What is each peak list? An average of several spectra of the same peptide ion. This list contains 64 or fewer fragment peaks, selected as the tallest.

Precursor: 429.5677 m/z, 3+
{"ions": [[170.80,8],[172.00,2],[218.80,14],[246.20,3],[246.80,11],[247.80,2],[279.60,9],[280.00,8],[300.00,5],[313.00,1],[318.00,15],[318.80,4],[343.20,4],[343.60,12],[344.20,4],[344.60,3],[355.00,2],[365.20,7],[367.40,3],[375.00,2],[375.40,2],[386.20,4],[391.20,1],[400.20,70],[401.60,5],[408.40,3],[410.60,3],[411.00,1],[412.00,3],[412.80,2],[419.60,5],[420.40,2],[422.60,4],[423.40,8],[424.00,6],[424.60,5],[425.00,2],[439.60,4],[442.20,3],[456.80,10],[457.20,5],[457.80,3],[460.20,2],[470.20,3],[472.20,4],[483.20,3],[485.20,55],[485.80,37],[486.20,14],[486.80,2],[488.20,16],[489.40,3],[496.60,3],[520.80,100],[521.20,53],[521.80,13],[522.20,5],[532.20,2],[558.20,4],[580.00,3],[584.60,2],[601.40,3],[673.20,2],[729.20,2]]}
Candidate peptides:
1) DMAGLLKPQASR (confidence 98%)
What each peak is: 218.80 = a2, 246.80 = b2, 279.60 = y5²⁺, 300.00 = b3-H2O, 318.00 = b3, 343.60 = y6²⁺, 375.00 = b4, 400.20 = y7²⁺, 456.80 = y8²⁺, 485.20 = y9²⁺, 488.20 = b5, 489.40 = b5 iso1, 520.80 = y10²⁺, 558.20 = y5, 729.20 = b7

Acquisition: The sample under study is from Danio rerio. Ion dissociation was performed by CID. Fragments were measured at unit resolution, so match them within 0.5 m/z.